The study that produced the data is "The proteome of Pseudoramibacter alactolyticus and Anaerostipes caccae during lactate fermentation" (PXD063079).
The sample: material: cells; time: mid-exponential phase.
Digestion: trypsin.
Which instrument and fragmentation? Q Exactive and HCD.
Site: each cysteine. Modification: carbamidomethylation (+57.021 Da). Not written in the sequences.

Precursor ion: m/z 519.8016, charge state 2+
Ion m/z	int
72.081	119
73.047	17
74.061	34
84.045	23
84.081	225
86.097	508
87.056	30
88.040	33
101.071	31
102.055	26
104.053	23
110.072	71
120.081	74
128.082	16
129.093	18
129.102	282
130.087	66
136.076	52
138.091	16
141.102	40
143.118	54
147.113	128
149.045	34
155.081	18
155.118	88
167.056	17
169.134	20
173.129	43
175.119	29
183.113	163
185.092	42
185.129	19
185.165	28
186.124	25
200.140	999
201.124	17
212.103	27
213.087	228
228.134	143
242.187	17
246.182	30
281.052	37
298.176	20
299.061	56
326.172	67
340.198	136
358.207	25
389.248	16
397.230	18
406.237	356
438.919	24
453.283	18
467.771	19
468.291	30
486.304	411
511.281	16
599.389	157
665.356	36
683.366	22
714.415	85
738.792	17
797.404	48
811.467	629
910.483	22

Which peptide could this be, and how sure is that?
NLPDIPGGKK (confidence 99%)

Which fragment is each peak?
147.113 y(1)
389.248 y(4)
486.304 y(5)
599.389 y(6)
714.415 y(7)
811.467 y(8)
406.237 y(8)^2
228.134 b(2)
129.102 y(1)-18
130.087 y(1)-17
397.230 y(8)-18^2
87.056 a(1)
200.140 a(2)
155.081 int(PG)
185.092 int(PD-28)
186.124 int(GK)
212.103 int(PGG)
213.087 int(PD)
326.172 int(LPD)
340.198 int(PGGK)
84.081 imm(K-17)
86.097 imm(L/I)
88.040 imm(D)

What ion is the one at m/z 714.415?
m/z: 714.415 | Ion: y(7) | Description: the last 7 residues (DIPGGKK), charge 1+

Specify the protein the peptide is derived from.
GroES-like protein (ANACAC_00867, B0MBE0, Anaerostipes caccae), residues 365 to 374 (not unique: other genes encoding it, 1).

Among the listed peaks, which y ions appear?
y1, y4, y5, y6, y7 and y8.

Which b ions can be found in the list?
b2.